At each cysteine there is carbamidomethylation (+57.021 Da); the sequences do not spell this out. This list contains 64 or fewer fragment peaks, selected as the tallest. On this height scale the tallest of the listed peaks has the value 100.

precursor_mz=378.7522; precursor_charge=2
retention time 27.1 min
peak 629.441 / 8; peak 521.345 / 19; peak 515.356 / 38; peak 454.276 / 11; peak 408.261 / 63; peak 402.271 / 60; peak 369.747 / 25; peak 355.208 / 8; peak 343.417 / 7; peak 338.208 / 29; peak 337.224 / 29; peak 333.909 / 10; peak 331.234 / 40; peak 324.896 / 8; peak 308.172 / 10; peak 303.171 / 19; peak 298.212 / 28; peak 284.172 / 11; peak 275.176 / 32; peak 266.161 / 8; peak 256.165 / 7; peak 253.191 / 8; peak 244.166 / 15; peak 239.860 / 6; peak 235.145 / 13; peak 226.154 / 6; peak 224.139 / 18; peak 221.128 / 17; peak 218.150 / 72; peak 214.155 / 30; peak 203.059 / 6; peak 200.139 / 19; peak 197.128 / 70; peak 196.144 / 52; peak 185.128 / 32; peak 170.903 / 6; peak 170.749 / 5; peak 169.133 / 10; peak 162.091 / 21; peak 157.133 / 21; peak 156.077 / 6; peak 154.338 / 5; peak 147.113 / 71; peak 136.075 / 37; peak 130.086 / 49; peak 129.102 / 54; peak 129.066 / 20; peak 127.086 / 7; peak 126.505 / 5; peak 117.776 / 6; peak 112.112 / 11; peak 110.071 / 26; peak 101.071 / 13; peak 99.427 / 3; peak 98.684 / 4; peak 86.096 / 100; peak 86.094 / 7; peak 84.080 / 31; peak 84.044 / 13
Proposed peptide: QILALAK (confidence 90%); or QIIALAK (confidence 5%)
I/L variants: identical fragment masses.
Mods: none | Molecular formula: C35H65N9O9 | Calculated monoisotopic mass: 755.4905 Da | Error: -0.9 ppm | Bonds covered: 5 of 6
Fragment matches, taking the likeliest candidate: 84.044 immonium Q-NH3, 84.080 immonium K-NH3, 86.096 immonium L/I, 101.071 a1, 129.102 y1-H2O, 130.086 y1-NH3, 147.113 y1, 157.133 int(LA-CO), 185.128 int(LA), 200.139 y2-H2O, 214.155 a2, 218.150 y2, 224.139 b2-H2O, 256.165 int(ALA), 298.212 int(ILA), 331.234 y3, 337.224 b3-H2O, 338.208 b3-NH3, 369.747 p-H2O^2+, 402.271 y4, 408.261 b4-H2O, 515.356 y5, 521.345 b5-H2O

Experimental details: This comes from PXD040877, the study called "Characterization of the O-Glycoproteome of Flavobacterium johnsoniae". The sample derives from Flavobacterium johnsoniae UW101. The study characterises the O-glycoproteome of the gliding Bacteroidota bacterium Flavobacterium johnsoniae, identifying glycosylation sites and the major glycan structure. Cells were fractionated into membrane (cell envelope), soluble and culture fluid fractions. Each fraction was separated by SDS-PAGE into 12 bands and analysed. Recorded for this sample: strain: UW101; extract: SDS-PAGE gel bands, trypsin digest. Protein digestion was performed with trypsin. Tandem mass spectra were obtained on Orbitrap Fusion Lumos.